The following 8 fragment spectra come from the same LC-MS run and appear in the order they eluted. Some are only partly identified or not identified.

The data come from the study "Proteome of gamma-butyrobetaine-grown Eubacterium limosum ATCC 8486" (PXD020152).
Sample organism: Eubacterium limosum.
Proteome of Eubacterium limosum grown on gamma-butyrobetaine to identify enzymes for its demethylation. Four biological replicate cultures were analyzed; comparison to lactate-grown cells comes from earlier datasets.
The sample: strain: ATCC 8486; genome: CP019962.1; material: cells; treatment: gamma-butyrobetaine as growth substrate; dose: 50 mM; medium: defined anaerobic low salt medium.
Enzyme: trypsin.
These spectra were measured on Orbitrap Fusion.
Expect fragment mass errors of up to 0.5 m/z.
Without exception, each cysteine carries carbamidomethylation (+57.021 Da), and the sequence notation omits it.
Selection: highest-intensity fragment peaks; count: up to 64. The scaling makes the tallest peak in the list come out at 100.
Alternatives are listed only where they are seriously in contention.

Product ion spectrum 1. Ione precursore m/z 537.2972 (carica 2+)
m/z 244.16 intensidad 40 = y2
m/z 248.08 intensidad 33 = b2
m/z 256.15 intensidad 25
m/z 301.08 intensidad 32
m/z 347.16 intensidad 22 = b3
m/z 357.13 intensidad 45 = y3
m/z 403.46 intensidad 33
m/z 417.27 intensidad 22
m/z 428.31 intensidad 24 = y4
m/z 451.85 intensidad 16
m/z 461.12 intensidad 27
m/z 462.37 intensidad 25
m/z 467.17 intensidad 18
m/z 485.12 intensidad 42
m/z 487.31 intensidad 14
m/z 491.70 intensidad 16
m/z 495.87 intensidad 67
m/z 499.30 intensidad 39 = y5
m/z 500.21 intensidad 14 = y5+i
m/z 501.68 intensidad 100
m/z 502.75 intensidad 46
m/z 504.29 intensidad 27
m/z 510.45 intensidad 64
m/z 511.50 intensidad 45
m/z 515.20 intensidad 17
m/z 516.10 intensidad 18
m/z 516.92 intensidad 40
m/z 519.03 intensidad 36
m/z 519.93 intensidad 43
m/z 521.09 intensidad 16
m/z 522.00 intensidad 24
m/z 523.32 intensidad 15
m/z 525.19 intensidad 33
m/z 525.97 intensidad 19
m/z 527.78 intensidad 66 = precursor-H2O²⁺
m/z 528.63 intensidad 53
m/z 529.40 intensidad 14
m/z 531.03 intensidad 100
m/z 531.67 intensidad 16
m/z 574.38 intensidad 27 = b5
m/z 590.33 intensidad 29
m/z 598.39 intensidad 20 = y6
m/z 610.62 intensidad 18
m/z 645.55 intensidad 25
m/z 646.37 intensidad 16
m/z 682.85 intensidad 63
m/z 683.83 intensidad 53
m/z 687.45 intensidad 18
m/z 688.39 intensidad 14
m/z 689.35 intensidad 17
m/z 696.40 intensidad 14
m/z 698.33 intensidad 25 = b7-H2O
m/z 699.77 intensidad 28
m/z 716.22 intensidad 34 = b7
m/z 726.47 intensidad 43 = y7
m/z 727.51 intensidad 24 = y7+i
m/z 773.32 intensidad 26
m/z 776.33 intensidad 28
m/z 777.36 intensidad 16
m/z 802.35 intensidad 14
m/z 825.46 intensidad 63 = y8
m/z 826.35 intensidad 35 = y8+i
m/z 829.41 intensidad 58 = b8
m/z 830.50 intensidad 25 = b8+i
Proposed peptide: SCVQVAALPK via the M+1 peak
Assignment confidence: confident, 99%
Order not fixed by the main ion series: S1-C2, P9-K10

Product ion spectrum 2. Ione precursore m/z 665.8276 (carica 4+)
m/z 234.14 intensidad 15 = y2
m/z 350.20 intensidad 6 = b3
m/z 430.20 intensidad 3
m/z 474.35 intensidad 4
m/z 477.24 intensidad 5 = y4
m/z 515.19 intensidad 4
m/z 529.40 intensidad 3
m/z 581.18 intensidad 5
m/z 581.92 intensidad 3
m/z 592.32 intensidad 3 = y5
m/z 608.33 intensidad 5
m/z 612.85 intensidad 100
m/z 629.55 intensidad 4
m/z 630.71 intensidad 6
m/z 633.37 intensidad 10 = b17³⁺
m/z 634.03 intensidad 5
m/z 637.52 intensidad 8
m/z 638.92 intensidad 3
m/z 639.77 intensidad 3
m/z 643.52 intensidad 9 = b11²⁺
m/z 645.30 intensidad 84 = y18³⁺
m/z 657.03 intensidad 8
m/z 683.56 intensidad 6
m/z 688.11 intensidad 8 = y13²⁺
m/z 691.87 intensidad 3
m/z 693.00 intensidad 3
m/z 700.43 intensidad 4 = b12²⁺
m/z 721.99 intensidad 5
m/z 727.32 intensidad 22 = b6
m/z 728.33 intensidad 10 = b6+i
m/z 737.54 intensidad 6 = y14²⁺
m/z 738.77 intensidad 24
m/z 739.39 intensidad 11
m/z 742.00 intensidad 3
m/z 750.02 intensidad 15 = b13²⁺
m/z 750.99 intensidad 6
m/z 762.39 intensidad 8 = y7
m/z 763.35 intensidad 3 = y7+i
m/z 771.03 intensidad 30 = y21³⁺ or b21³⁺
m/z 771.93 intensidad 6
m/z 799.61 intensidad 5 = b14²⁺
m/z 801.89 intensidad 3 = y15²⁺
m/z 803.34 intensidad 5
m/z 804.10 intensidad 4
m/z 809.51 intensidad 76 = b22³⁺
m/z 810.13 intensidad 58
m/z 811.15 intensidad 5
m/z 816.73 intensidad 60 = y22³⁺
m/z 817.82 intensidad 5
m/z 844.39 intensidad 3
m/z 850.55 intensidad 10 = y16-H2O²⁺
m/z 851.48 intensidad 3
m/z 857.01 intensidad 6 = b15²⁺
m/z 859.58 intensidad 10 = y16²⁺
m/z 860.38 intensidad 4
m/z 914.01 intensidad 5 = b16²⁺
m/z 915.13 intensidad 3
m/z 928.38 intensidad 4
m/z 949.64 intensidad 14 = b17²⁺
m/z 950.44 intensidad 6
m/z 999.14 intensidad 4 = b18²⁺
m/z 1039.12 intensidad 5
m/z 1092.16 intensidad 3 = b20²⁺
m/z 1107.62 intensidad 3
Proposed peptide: IVHFDDSKDEVNVVDNAVADKDSK via the M+1 peak
Assignment confidence: confident, 99%
Order not fixed by the main ion series: I1-V2, F4-D6, S7-K8, K21-D22, S23-K24

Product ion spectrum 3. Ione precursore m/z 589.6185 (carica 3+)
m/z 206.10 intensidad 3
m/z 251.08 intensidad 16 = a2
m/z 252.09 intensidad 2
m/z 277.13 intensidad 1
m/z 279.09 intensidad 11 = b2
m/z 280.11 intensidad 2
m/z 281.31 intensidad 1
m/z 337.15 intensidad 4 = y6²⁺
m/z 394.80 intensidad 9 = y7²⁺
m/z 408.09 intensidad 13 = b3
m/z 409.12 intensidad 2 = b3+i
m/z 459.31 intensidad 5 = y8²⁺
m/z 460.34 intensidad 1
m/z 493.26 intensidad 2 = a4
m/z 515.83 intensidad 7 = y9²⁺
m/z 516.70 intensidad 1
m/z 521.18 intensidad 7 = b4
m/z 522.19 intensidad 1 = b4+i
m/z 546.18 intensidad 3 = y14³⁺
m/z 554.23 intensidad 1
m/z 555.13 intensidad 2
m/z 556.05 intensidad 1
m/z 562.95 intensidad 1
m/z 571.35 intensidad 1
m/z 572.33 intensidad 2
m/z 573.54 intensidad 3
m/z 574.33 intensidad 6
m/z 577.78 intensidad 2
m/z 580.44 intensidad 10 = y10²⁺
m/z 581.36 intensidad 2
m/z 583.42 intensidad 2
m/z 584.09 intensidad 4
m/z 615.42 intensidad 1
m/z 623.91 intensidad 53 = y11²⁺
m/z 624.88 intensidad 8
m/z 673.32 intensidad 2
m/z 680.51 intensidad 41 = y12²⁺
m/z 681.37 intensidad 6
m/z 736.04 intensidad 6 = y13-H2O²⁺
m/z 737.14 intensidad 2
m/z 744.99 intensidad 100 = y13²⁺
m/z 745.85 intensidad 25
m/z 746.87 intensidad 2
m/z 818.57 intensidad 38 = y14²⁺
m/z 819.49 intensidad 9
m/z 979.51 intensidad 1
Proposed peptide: MFEISELEN[Deamidated]GREGVR
Assignment confidence: confident, 99%
Error: +1.8 ppm; Species: Eubacterium limosum; Order not fixed by the main ion series: G10-R15

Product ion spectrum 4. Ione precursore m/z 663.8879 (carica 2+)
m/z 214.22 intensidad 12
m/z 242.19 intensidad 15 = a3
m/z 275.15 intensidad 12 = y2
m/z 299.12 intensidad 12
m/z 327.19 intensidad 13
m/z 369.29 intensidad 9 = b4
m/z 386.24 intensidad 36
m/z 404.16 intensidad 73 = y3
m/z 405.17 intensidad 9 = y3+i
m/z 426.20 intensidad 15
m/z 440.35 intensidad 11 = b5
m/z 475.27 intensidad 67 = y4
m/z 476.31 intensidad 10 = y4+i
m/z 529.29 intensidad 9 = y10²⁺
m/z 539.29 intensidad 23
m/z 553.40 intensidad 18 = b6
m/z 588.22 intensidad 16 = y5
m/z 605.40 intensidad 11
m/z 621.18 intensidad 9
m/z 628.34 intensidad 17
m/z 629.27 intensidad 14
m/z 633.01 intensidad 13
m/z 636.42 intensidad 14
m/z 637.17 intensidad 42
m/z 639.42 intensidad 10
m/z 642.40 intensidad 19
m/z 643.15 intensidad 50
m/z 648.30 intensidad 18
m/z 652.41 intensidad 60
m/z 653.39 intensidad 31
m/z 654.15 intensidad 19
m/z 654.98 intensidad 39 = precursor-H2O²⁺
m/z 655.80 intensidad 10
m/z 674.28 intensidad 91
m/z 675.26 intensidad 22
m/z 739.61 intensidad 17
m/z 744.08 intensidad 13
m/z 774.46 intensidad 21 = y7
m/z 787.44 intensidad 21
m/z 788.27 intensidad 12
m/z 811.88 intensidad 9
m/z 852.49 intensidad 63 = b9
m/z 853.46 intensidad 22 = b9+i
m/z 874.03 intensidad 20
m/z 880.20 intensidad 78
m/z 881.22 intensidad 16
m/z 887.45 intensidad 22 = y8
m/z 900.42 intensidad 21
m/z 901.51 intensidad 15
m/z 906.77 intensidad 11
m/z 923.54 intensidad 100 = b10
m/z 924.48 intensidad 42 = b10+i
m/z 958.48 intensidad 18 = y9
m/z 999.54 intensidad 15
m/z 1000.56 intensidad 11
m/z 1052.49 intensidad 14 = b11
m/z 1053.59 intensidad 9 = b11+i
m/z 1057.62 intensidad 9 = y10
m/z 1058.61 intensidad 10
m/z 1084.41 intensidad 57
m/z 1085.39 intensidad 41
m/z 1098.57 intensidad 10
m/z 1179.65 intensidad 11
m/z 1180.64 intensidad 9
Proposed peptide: GLVVALN[Deamidated]AIAEQK
Assignment confidence: probable, 95%
Error: +4.4 ppm; Species: Eubacterium limosum; Order not fixed by the main ion series: G1-V3, N7-A8, Q12-K13

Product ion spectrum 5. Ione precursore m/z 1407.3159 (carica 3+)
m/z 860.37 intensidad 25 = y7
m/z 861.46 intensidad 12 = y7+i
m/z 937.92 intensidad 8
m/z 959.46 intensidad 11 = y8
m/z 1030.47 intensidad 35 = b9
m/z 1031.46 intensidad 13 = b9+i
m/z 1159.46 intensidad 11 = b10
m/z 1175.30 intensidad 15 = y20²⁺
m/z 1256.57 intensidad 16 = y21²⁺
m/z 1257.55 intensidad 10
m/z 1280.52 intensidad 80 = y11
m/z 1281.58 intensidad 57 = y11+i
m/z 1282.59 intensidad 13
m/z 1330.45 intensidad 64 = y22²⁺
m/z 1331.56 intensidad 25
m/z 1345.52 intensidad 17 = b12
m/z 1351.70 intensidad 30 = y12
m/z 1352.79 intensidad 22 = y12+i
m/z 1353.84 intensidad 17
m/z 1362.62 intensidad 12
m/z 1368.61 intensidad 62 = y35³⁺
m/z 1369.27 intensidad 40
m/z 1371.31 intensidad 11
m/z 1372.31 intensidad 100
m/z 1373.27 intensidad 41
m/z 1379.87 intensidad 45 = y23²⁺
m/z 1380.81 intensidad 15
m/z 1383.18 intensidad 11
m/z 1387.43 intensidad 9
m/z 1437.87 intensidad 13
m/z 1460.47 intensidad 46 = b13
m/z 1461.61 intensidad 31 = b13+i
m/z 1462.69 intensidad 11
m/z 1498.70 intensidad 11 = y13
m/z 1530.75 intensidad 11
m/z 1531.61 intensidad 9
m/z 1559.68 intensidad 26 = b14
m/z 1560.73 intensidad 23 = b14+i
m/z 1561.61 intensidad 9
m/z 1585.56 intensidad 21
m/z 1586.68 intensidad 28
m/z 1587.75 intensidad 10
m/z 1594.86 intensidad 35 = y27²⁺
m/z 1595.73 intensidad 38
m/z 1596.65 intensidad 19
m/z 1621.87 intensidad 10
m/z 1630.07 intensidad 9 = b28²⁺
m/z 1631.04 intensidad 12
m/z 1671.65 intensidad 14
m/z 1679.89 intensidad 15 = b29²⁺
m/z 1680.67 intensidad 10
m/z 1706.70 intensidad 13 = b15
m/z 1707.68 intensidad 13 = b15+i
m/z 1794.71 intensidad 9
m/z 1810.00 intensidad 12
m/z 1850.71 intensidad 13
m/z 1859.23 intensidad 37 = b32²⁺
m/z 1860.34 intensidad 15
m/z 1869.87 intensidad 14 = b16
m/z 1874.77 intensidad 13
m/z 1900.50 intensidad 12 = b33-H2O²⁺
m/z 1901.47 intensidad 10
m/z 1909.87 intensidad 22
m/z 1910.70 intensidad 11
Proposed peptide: DDRLNSLTDESVDVFYTCTLCQSFAPSHVCVVTPER via the M+2 peak
Assignment confidence: likely, 65%
Other candidates: DDRLNSLTDESVDVFYTCTLCQ[Deamidated]SFAPSHVCVVTPER via the M+1 peak (unlikely, 20%)
A deamidated peptide is hard to tell from a heavier isotope of the unmodified one.

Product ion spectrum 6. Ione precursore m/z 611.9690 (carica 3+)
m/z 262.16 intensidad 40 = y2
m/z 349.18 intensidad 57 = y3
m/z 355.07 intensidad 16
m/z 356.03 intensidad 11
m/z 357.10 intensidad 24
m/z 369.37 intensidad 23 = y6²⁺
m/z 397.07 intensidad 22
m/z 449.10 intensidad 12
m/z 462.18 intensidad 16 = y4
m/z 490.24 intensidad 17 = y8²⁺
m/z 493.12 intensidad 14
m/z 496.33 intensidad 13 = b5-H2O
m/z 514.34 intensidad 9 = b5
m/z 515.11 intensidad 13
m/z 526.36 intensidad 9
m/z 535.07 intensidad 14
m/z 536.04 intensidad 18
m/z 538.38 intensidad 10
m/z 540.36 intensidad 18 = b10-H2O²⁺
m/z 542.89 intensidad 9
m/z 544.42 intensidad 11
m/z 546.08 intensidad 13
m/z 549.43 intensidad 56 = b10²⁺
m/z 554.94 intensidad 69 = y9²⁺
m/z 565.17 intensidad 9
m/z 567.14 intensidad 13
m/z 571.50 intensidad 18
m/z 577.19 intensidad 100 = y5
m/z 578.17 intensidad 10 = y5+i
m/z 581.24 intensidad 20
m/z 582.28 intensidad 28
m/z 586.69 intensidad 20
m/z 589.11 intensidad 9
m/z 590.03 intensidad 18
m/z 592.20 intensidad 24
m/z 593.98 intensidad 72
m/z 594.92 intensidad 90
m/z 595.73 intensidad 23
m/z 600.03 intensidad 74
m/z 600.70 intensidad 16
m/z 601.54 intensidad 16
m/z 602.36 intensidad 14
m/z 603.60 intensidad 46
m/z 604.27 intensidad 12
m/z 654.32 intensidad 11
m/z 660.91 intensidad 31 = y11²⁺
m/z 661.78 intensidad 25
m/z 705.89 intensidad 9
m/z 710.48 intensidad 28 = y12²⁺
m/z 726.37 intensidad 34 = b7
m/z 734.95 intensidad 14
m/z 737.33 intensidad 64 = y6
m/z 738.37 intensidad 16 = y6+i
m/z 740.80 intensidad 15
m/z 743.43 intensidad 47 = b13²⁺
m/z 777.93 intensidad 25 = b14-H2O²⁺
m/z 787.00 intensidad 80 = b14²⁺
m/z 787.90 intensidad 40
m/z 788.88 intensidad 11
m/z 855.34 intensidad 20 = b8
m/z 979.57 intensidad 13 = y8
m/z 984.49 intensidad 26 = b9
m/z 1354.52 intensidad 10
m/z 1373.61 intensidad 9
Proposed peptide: EN[Deamidated]GLVVLEEICDISSR
Assignment confidence: probable, 95%
Error: +1.4 ppm; Species: Eubacterium limosum; Order not fixed by the main ion series: E1-L4, V6-L7, S15-R16

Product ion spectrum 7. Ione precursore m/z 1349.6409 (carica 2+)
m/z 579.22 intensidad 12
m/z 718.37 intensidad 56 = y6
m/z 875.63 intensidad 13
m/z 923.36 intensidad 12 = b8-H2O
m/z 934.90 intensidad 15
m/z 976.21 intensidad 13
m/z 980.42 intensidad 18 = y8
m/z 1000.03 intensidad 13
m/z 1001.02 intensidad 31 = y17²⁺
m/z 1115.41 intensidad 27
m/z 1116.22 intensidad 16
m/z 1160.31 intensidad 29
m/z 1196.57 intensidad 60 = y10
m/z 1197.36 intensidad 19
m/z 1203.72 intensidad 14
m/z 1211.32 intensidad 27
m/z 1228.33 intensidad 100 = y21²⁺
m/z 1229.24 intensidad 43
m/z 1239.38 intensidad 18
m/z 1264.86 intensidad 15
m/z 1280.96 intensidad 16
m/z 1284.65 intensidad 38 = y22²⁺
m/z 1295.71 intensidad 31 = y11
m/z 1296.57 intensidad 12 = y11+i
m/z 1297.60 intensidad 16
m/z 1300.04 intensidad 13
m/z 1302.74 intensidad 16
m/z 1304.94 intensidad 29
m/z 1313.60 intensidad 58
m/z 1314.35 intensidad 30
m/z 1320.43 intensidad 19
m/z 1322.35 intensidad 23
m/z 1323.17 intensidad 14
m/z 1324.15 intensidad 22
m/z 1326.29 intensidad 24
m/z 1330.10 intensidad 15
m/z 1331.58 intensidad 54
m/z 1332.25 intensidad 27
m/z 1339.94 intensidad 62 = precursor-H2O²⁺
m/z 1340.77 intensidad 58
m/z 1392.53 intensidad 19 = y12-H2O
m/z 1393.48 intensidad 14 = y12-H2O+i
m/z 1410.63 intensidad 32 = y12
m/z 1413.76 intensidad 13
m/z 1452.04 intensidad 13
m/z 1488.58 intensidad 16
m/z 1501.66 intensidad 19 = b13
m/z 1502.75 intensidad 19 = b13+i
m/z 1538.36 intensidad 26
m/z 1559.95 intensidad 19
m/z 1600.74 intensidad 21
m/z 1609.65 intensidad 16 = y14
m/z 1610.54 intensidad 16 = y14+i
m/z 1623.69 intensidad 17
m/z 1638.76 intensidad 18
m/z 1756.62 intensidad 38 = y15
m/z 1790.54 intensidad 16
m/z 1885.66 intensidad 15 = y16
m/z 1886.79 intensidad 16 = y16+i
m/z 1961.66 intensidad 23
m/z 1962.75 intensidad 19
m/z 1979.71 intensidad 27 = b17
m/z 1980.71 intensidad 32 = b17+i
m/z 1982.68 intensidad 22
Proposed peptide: ELPEIDDEFAKDVSEFDTLDELK via the M+1 peak
Assignment confidence: confident, 99%
Species: Eubacterium limosum; Order not fixed by the main ion series: P3-D6, A10-K11, S14-E15, F16-D17, T18-K23

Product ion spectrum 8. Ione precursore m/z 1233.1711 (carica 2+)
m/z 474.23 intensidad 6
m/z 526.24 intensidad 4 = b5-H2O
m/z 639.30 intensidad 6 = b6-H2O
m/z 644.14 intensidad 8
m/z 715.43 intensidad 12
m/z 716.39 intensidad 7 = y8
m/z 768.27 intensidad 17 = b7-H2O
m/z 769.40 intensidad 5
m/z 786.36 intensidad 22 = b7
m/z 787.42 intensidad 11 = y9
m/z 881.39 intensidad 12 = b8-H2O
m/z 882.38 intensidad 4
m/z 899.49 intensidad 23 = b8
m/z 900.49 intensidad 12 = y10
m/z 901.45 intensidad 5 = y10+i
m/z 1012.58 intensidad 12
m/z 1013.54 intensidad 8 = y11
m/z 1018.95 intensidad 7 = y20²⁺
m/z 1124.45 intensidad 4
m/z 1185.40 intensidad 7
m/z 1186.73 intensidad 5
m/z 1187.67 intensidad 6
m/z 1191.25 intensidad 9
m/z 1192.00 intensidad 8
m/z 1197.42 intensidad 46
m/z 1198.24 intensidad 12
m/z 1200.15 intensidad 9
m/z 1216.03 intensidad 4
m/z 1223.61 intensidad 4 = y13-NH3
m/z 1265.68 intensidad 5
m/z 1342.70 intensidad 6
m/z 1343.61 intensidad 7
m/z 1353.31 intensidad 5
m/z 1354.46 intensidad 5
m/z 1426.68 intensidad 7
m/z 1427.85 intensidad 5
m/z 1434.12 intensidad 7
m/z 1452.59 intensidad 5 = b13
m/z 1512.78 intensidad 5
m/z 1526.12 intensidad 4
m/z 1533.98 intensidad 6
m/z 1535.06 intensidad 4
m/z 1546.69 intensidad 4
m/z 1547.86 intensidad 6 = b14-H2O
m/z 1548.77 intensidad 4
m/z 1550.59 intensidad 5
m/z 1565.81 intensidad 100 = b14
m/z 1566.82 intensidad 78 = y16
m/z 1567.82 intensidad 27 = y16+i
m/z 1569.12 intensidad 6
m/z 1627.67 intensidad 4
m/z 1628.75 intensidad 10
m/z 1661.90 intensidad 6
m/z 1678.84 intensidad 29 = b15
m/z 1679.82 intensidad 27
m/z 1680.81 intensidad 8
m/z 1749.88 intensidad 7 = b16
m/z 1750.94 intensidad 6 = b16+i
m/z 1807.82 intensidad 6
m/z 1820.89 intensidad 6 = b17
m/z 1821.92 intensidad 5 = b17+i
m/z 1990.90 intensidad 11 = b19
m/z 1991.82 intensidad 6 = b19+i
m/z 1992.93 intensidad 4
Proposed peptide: SVLEDLELPNDQVLLAAGIGQ[Deamidated]AAK
Assignment confidence: likely, 75%
Other candidates: SVLEDLELPNDQVLLAAGIGQAAK via the M+1 peak (unlikely, 15%)
A deamidated peptide is hard to tell from a heavier isotope of the unmodified one.
Species: Eubacterium limosum